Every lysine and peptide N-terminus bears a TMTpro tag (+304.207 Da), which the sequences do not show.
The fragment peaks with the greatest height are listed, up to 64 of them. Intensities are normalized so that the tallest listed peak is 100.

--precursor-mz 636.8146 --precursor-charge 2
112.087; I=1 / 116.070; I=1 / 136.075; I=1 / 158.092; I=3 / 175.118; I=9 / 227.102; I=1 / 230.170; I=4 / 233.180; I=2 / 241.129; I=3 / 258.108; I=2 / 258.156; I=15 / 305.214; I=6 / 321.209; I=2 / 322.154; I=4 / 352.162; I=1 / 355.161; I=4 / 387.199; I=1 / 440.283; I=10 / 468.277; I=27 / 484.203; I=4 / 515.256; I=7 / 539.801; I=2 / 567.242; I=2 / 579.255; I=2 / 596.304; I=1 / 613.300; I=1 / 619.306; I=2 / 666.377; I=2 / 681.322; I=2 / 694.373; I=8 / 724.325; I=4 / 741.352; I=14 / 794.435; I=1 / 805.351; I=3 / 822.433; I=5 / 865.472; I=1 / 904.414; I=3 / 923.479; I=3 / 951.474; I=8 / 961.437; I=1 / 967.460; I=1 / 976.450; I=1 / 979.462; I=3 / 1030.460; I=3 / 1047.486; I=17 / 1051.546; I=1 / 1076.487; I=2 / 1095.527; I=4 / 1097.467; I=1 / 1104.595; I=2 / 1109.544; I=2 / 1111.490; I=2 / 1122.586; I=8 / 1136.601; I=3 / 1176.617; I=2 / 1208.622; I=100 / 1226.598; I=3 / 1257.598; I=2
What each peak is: 112.087 (imm R-NH3), 136.075 (imm Y), 158.092 (y1-NH3), 175.118 (y1), 258.156 (y2-CH4SO), 305.214 (intact tag), 322.154 (y2), 355.161 (PEQ internal), 387.199 (y3-CH4SO), 440.283 (a1), 468.277 (b1), 484.203 (PEQE internal), 515.256 (y4-CH4SO), 579.255 (y4), 666.377 (a3), 694.373 (b3), 741.352 (y6-CH4SO), 794.435 (a4), 805.351 (y6), 822.433 (b4), 923.479 (a5), 951.474 (b5)
Match: YPEQEM[+15.9949]R 0.99
Formula: C48[13C]7H86N12[15N]2O18S
Monoisotopic mass: 1271.6141 Da
Intensity explained: 42%
Cleavages seen: 5 of 6
Protein match: Iodotyrosine deiodinase 1 (Iyd, Q9DCX8)
Protein positions: 77-83
Precursor neutral mass: 1271.615 Da

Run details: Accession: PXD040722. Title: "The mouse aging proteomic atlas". Taxon: Mus musculus. Protein cleavage by trypsin. MS instrument: Orbitrap Fusion Lumos.